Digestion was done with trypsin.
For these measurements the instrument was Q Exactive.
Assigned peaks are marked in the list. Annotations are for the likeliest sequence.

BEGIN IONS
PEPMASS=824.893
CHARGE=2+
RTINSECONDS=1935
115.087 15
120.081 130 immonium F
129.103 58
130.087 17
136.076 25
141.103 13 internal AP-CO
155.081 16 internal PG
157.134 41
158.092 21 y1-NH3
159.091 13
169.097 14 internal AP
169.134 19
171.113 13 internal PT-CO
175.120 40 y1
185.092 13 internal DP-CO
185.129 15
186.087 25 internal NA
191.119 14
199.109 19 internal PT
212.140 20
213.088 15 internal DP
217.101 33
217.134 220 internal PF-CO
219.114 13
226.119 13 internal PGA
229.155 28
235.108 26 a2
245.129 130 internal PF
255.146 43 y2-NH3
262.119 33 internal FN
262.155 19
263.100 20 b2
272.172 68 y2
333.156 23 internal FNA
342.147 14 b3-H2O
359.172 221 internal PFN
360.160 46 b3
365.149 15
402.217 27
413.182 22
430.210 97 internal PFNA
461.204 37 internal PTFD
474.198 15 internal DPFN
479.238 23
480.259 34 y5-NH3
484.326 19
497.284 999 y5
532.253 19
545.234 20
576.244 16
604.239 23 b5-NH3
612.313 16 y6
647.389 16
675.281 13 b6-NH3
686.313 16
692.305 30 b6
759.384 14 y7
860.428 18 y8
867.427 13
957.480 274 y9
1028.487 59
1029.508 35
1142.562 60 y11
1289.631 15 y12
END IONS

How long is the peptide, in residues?
Length: 15 residues.

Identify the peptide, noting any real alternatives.
FDPFNAPTFDPGAPR - high

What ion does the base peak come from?
The peak at m/z 497.284 is the ion y5, which here means the last 5 residues (PGAPR), charge 1+.

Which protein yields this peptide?
TonB-dependent receptor (NITMOv2_1614, A0A0K2GAR6), residues 691 to 705.

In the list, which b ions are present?
b2, b3 and b6.